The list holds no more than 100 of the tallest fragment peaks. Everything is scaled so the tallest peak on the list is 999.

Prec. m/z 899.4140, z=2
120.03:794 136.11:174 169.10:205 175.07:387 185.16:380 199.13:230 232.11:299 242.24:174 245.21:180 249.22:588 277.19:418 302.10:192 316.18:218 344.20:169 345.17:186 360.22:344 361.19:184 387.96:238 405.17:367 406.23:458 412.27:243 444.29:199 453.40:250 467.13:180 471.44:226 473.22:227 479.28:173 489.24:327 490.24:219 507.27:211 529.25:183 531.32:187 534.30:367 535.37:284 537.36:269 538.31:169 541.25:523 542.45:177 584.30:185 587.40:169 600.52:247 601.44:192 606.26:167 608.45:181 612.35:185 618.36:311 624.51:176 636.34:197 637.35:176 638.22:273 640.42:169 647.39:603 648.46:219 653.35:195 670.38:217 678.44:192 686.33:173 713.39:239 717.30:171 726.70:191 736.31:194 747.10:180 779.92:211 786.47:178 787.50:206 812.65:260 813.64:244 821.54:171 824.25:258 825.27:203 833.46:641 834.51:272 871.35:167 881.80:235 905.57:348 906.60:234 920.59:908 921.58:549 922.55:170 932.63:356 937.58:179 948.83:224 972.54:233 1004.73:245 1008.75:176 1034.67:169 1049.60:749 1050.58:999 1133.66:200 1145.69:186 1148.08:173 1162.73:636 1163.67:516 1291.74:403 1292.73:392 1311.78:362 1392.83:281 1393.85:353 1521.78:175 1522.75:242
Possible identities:
* FEETELESWLETER 99%
Modified residues: none
Calculated monoisotopic mass: 1796.8105 Da
Protein match: CLU central domain-containing protein (TGME49_298010, S8FEI7)
Taxon: Toxoplasma gondii
Precursor neutral mass: 1796.813 Da
Annotation: {"175.07": "y(1)+", "249.22": "a(2)+", "277.19": "b(2)+", "405.17": "y(3)+", "406.23": "b(3)+", "479.28": "a(4)+", "489.24": "b(4)-H2O+", "507.27": "b(4)+", "534.30": "y(4)+", "608.45": "a(5)+", "618.36": "b(5)-H2O+", "636.34": "b(5)+", "647.39": "y(5)+", "648.46": "y(5)+ isotope", "833.46": "y(6)+", "834.51": "y(6)+ isotope", "920.59": "y(7)+", "921.58": "y(7)+ isotope", "1049.60": "y(8)+", "1133.66": "b(9)-H2O+", "1162.73": "y(9)+", "1163.67": "y(9)+ isotope", "1291.74": "y(10)+", "1292.73": "y(10)+ isotope", "1392.83": "y(11)+", "1393.85": "b(11)+", "1521.78": "y(12)+"}

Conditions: Biological source: Toxoplasma gondii. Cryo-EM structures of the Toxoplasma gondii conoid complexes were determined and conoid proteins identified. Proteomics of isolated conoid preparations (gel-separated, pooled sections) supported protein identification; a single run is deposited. The enzyme used for digestion was trypsin. Data were collected on Orbitrap Eclipse. MS2 resolution: low (0.5 m/z tolerance).